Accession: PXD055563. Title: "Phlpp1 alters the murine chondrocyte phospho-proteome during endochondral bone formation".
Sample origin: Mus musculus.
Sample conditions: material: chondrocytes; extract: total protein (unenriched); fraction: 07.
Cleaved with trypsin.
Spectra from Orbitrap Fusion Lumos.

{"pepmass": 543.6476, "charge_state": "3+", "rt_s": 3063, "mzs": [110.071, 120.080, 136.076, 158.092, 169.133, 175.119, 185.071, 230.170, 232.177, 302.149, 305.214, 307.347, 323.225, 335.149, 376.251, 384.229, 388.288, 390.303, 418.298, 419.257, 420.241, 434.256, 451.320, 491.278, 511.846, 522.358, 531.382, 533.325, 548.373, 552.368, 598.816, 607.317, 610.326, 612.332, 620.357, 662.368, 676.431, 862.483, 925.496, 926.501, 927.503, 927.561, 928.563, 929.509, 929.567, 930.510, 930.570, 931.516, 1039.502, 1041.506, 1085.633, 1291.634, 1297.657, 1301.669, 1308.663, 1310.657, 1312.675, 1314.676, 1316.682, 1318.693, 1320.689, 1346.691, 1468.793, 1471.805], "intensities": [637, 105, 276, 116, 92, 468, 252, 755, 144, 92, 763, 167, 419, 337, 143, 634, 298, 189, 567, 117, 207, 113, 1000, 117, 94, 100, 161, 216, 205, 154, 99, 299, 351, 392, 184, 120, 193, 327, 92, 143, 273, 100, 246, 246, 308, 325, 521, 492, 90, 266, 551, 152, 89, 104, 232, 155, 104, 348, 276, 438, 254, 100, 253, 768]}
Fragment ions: y1 +K(tmtpro) at 451.32, y3 2+ +C(cam)R at 384.23, b1 +(tmtpro)-I at 418.30, b2 +I at 531.38, b5 +SED at 862.48, a1 at 390.30, tag ion at 305.21
Assignment: (tmtpro)-IISEDC(cam)RK(tmtpro)
Confidence: high
Also possible: n/a
Elemental formula: C57[13C]14H123N15[15N]4O21S
Share of listed intensity explained: 20%
Bonds covered: 4 of 7
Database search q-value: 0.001
Organism: Mus musculus
Observed mass: 1627.921 Da